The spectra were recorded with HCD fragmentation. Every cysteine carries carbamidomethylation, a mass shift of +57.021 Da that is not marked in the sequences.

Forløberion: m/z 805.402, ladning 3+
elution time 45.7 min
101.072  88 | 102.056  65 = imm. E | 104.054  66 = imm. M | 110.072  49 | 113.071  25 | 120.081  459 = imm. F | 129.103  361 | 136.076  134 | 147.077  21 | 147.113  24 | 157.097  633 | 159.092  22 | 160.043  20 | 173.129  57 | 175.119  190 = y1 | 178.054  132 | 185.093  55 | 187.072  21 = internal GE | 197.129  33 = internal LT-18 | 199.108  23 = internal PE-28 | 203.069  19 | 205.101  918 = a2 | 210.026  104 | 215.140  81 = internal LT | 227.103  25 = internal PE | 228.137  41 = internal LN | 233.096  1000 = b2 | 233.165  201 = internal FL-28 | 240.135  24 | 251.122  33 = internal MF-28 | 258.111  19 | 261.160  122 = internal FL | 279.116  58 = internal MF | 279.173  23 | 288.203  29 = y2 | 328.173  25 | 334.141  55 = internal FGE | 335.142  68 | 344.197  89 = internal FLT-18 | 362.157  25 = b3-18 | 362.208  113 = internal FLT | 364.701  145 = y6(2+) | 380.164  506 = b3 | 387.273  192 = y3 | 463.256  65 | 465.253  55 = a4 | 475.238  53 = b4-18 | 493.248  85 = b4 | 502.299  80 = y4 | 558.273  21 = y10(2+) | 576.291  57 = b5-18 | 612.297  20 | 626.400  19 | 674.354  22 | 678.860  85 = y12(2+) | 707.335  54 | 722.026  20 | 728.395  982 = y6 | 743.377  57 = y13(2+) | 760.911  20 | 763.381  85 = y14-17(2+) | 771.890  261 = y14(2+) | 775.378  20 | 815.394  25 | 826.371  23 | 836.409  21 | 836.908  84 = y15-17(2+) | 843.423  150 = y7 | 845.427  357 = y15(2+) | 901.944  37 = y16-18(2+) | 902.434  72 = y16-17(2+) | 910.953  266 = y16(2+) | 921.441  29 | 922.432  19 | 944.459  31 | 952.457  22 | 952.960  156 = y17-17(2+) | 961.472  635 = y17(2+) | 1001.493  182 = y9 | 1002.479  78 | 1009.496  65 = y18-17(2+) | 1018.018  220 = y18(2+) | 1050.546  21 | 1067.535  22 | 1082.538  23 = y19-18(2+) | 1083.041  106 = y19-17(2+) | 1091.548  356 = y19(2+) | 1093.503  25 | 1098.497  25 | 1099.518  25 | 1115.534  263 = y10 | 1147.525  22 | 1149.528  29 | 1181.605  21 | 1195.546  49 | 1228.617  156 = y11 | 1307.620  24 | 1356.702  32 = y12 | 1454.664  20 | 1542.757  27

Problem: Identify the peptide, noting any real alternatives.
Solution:
1. TMFLTMFGEKLNGTDPEDVIR, probability 99%

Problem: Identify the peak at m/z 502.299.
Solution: Ion y4 is the peak at m/z 502.299: the last 4 residues (DVIR), charge 1+.